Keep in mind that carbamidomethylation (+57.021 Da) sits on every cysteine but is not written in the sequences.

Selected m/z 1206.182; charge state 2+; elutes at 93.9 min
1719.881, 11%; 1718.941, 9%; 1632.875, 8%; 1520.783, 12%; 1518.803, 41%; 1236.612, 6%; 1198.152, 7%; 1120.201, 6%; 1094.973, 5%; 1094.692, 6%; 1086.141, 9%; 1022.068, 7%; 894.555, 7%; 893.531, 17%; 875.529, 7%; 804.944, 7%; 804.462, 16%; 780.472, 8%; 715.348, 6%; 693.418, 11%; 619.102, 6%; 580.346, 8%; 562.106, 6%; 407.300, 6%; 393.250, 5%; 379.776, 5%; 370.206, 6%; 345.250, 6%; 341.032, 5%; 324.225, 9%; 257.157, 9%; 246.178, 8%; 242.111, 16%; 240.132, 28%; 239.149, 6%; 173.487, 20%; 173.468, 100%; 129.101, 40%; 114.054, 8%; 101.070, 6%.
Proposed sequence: [+42.0106]-AQKPLLSLPEFQNVSTGTLVVK - 0.90
Monoisotopic mass: 2410.3472 Da; Bonds covered: 10 of 21; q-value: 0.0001; Order taken from the database: P4-L5, P9-V14, S15-L19, V21-K22
What each peak is: 101.070 (immonium Q), 114.054 (b1), 129.101 (y1-H2O), 242.111 (b2), 246.178 (y2), 324.225 (int PLL), 345.250 (y3), 370.206 (b3), 580.346 (b5), 693.418 (b6), 780.472 (b7), 804.462 (y8), 875.529 (b8-H2O), 893.531 (b8), 1518.803 (y14), 1718.941 (y16)

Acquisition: The sample was taken from Labeo rohita. Peptides were produced with trypsin as the protease. Which instrument and fragmentation? Orbitrap Fusion and HCD.